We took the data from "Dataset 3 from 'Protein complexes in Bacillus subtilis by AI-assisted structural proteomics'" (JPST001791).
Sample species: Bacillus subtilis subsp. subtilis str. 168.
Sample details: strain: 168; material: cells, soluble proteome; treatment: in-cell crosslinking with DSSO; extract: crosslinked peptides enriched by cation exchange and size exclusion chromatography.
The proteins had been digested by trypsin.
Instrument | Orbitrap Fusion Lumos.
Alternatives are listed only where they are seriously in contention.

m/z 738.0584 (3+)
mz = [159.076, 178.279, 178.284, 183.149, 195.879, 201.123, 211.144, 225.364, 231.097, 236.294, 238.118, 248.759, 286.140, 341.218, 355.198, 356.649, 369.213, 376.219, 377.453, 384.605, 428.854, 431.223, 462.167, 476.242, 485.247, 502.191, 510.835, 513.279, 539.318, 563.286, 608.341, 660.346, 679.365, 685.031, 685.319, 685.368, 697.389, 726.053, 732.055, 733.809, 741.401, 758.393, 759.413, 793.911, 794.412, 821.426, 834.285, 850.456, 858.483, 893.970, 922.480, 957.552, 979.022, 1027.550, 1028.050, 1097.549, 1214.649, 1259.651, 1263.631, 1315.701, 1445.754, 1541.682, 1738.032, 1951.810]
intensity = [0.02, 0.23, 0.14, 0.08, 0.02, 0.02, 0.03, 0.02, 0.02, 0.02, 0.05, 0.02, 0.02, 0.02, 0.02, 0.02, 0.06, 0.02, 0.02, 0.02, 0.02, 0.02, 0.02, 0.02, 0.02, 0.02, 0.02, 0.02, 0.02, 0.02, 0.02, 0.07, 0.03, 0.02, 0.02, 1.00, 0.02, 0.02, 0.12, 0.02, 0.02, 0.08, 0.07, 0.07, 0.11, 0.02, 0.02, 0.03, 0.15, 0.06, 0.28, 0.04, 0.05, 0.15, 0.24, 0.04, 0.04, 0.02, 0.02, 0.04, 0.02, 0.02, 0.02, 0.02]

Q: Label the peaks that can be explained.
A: 376.219 is y4, 513.279 is y5 +H, 660.346 is y6 +F, 759.413 is y7 +V, 858.483 is y8 +V, 957.552 is y9 +V, 1214.649 is y11 +EQ, 1315.701 is y12 +T, 758.393 is y14 2+ +AE, 793.911 is y15 2+ +A, 850.456 is y16 2+ +L, 893.970 is y17 2+ +S, 922.480 is y18 2+ +G, 979.022 is y19 2+ +I, 1027.550 is y20 2+ +P, 685.368 is y20 3+, 159.076 is b2 +GT, 369.213 is b4 +PI, 697.389 is b8, 741.401 is y7-H2O, 238.118 is b3-H2O, 608.341 is b7-H2O, 341.218 is a4, 732.055 is p-H2O 3+, 355.198 is int PIGS, 539.318 is int PIGSLA, 794.412 is y15 2+ iso1, 1028.050 is y20 2+ iso1

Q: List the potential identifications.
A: GTPIGSLAAETEQVVVFHAGTK (99%)